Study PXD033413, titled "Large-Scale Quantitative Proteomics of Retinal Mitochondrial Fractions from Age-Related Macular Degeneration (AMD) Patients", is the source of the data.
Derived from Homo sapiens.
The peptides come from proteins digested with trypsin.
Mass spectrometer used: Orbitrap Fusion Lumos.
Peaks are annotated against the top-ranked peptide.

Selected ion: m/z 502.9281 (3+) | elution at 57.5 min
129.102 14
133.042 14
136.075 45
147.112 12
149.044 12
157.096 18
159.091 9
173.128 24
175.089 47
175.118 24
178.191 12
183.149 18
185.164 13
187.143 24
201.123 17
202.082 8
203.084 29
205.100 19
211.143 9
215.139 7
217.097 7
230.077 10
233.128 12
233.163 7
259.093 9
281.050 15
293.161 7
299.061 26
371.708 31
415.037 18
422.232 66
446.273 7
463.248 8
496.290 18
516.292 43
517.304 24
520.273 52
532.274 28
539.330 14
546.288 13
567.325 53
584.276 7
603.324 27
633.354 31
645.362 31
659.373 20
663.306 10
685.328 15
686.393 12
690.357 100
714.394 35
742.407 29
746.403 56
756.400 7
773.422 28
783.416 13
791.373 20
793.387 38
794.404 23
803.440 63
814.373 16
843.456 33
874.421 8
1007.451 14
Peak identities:
y1	147.11
y5	463.25
y6	520.27
y7	633.35
y8	793.39
b4	496.29
b5	567.33
b6	714.39
b7	874.42
y1-18	129.10
y2-17	201.12
a5	539.33
C(cam) immonium	133.04
Peptide call: REPLAFC[Carbamidomethyl]LGTSGAK (99%)
Calculated mass: 1505.7660 Da; Error: -2.4 ppm; From protein: Long-chain fatty acid transport protein 1 (SLC27A1, Q6PCB7); Protein positions: 164-177; Organism: Homo sapiens; Residues whose order the peaks leave open: R1-L4, T10-A13
Further peaks fit a co-eluting peptide: YPSLELER, charge 2, m/z 503.76; its peaks: y1 175.12, y4 546.29, y5 659.37, y6 746.40, y7 843.46